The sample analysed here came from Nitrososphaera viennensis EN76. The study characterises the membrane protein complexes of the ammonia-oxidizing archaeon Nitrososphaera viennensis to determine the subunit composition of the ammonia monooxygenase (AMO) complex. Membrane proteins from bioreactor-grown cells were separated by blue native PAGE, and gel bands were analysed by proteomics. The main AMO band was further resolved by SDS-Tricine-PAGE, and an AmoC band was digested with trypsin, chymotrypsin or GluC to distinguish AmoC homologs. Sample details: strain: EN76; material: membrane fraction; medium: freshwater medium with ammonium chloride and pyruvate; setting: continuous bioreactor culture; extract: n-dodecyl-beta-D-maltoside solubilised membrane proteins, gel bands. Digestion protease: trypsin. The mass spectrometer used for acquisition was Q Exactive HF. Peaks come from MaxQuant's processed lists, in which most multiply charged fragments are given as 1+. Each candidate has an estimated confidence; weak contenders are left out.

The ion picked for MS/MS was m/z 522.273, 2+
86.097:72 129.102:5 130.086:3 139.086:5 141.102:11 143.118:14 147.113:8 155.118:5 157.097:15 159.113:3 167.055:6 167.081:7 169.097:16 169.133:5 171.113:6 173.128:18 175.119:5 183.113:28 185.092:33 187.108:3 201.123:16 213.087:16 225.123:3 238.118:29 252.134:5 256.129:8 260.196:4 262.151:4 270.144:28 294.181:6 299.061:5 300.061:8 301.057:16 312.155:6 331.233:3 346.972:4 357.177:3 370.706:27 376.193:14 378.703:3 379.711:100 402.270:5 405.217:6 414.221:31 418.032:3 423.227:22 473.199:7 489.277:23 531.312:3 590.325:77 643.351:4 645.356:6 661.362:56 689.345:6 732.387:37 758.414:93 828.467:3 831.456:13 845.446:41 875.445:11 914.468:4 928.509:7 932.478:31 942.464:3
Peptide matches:
- DPVSNEAAIK, almost certain, 99%
Monoisotopic mass: 1042.5295 Da; Cleavages seen: 9 of 9; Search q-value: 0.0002; Residues whose order the peaks leave open: none
Assigned peaks: 86.097 is L/I immonium; 129.102 is y1-H2O; 130.086 is y1-NH3; 147.113 is y1; 185.092 is a2; 213.087 is b2; 260.196 is y2; 312.155 is b3; 331.233 is y3; 402.270 is y4; 531.312 is y5; 645.356 is y6; 732.387 is y7; 831.456 is y8; 928.509 is y9